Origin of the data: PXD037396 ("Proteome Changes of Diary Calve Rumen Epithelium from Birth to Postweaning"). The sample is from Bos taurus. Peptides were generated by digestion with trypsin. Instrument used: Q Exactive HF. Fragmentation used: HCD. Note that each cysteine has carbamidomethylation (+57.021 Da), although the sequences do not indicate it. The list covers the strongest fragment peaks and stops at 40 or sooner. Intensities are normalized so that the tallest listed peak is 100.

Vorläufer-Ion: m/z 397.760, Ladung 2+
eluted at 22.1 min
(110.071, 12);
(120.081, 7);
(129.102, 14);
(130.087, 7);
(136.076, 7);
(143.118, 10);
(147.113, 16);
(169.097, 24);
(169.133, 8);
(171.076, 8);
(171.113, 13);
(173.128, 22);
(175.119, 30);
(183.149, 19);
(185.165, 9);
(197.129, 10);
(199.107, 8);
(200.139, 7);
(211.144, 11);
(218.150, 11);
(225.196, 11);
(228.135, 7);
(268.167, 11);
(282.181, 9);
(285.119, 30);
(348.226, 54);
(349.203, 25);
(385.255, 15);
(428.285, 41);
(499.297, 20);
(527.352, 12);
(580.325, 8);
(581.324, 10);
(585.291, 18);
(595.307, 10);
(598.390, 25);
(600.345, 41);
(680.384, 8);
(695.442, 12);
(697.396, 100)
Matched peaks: {"129.102": "y1-H2O", "130.087": "y1-NH3", "147.113": "y1", "169.133": "a2", "197.129": "b2", "200.139": "y2-H2O", "218.150": "y2", "268.167": "b3", "282.181": "internal PLA", "348.226": "y7^2", "428.285": "y4", "527.352": "y5", "598.390": "y6", "695.442": "y7"}
Plausible peptides:
* VPAVPLAK [firm]
PTMs: none
Calculated monoisotopic mass: 793.5062 Da
Backbone bonds with an ion: 6 of 7
Protein: Hydroxymethylglutaryl-CoA synthase, mitochondrial (HMGCS2, Q2KIE6)
Precursor neutral mass: 793.505 Da
Order not fixed by the main ion series: P5-L6